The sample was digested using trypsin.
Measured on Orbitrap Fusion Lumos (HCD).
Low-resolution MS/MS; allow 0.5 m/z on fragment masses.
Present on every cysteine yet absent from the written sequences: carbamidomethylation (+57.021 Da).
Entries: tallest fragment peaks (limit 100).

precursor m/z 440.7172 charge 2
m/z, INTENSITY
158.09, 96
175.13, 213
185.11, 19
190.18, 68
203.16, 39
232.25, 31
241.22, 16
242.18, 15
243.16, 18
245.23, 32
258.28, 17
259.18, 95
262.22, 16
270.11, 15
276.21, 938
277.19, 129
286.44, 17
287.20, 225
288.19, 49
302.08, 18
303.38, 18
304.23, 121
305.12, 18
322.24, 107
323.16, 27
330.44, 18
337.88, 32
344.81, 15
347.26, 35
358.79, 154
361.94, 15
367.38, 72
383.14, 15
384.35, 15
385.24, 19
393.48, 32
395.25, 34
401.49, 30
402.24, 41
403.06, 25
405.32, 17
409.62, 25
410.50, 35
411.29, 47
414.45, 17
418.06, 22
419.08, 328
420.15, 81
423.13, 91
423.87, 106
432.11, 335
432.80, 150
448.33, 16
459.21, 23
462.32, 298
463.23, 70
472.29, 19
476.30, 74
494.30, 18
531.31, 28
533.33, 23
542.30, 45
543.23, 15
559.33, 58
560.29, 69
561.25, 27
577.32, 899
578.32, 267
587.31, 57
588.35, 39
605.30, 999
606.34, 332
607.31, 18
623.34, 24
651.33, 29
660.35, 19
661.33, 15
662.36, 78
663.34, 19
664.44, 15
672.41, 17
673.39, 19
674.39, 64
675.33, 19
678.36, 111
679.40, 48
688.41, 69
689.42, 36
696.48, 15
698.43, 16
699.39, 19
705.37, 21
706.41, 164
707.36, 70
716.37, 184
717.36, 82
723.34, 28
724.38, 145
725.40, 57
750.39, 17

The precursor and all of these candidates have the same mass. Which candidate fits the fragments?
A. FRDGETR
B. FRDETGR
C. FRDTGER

A, namely FRDGETR.

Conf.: secure, 99%
Peak annotations: 158.09 is y1-NH3, 175.13 is y1, 259.18 is y2-NH3, 276.21 is y2 or a2, 287.20 is b2-NH3, 304.23 is b2, 402.24 is b3-NH3, 419.08 is b3, 420.15 is b3 13C, 432.11 is precursor-H2O++, 459.21 is b4-NH3, 462.32 is y4, 463.23 is y4 13C, 476.30 is b4, 559.33 is y5-H2O, 560.29 is y5-NH3, 561.25 is y5-NH3 13C, 577.32 is y5, 578.32 is y5 13C, 587.31 is b5-H2O, 605.30 is b5, 606.34 is b5 13C, 678.36 is a6, 688.41 is b6-H2O, 706.41 is b6, 707.36 is b6 13C, 716.37 is y6-NH3, 717.36 is y6-NH3 13C